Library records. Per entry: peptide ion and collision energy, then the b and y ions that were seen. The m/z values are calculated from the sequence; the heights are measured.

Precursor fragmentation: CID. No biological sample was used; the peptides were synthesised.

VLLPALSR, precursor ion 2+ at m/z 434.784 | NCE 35
175.12 1 y1
213.16 48 b2
262.15 2 y2
272.17 6 y5(2+)
326.24 54 b3
328.71 35 y6(2+)
375.24 1 y3
446.27 1 y4
494.33 1 b5
543.32 100 y5
607.42 2 b6
656.41 53 y6
694.45 1 b7
769.49 1 y7

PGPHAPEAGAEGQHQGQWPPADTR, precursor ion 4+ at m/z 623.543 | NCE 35
175.12 1 y1
195.10 1 b4(2+)
196.10 1 y3(2+)
252.13 1 b3
276.17 14 y2
279.15 1 b6(2+)
280.15 2 y5(2+)
328.67 40 y6(2+)
343.67 3 b7(2+)
379.19 5 b8(2+)
389.19 2 b4
391.19 1 y3
407.70 4 b9(2+)
421.71 6 y7(2+)
443.21 7 b10(2+)
446.21 1 b14(3+)
460.23 2 b5
462.23 2 y4
474.23 1 y12(3+)
493.24 3 y13(3+)
507.74 13 b11(2+)
507.90 13 b16(3+)
514.25 5 y9(2+)
536.25 4 b12(2+)
536.25 4 y14(3+)
550.59 20 b17(3+)
557.28 1 b6
559.28 38 y5
559.93 12 y15(3+)
578.28 3 y10(2+)
578.94 6 y16(3+)
600.28 3 b13(2+)
602.62 5 y17(3+)
612.61 56 b18(3+)
644.96 20 b19(3+)
646.81 3 y11(2+)
656.34 54 y6
668.81 4 b14(2+)
677.31 2 b20(3+)
677.98 2 y19(3+)
686.33 3 b7
701.66 3 y20(3+)
732.83 2 b15(2+)
739.33 14 b22(3+)
739.35 14 y13(2+)
747.35 3 y21(3+)
757.36 3 b8
761.35 2 b16(2+)
773.02 1 b23(3+)
779.70 1 y22(3+)
798.70 1 y23(3+)
803.87 9 y14(2+)
814.38 2 b9
825.37 81 b17(2+)
839.39 3 y15(2+)
842.42 6 y7
867.90 5 y16(2+)
885.42 2 b10
903.42 4 y17(2+)
918.41 100 b18(2+)
966.94 1 b19(2+)
967.94 1 y18(2+)
970.47 1 y8
1014.46 1 b11
1015.47 1 b20(2+)
1016.47 1 y19(2+)
1027.50 1 y9
1051.99 1 y20(2+)
1071.49 1 b12
1108.50 1 b22(2+)
1120.52 1 y21(2+)
1336.60 1 b14

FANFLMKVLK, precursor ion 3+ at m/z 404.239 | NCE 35
147.11 3 y1
180.14 1 y3(2+)
219.11 16 b2
244.18 1 y4(2+)
260.20 2 y2
309.70 2 y5(2+)
333.16 3 b3
359.27 4 y3
366.25 2 y6(2+)
426.73 1 b7(2+)
439.78 9 y7(2+)
476.26 1 b8(2+)
480.22 4 b4
487.36 4 y4
496.80 89 y8(2+)
532.32 100 y9(2+)
532.80 64 b9(2+)
593.31 2 b5
618.40 9 y5
724.35 1 b6
731.48 8 y6
852.44 1 b7
878.55 1 y7
951.51 2 b8